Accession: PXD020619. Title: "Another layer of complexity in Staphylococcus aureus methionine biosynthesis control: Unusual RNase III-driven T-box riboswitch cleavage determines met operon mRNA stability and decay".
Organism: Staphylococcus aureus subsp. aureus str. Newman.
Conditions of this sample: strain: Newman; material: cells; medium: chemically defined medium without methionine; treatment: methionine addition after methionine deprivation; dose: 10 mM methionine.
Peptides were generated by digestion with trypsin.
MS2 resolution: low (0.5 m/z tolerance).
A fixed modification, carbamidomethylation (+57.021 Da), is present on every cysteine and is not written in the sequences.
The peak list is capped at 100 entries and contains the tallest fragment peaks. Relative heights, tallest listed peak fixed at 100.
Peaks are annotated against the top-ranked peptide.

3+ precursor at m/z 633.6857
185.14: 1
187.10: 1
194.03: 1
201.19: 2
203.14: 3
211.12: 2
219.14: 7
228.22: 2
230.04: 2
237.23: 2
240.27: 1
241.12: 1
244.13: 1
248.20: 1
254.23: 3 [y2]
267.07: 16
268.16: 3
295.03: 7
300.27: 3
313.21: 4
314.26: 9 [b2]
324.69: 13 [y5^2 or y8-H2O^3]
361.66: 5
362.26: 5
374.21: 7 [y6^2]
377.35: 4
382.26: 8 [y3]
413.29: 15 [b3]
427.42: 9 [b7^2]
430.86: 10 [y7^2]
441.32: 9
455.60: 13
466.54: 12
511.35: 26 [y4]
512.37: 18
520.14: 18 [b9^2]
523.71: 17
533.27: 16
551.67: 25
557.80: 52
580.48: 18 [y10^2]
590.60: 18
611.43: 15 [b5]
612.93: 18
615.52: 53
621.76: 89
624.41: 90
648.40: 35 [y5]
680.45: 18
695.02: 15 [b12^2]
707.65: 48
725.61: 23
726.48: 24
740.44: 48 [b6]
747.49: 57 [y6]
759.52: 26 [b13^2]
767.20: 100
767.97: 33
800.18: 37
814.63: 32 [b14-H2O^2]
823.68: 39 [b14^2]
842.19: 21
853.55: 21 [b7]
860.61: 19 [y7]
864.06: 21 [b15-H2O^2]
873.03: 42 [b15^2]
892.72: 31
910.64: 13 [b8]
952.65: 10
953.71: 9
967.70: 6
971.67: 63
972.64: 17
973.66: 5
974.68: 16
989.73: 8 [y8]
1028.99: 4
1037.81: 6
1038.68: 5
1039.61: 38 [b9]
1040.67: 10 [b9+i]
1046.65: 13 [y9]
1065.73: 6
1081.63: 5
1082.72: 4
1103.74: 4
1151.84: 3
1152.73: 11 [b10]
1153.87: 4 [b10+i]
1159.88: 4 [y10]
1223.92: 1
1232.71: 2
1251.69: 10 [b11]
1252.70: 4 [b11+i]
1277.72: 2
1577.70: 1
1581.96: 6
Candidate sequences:
* R[+10.0083]FVPTELGEIVHEQVK[+8.0142] | 99%
Modified residues: a heavy SILAC label on R1 and a heavy SILAC label on K16 | Chemical formula: C73[13C]12H137N17[15N]6O25 | Calculated monoisotopic mass: 1898.0381 Da | Precursor mass error: -1.5 ppm | Share of listed intensity explained: 38% | Bond coverage: 13 of 15 | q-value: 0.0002 | From protein: DNA topoisomerase 1 (topA, Q06AK7) | Species: Staphylococcus aureus | Neutral mass: 1898.035 Da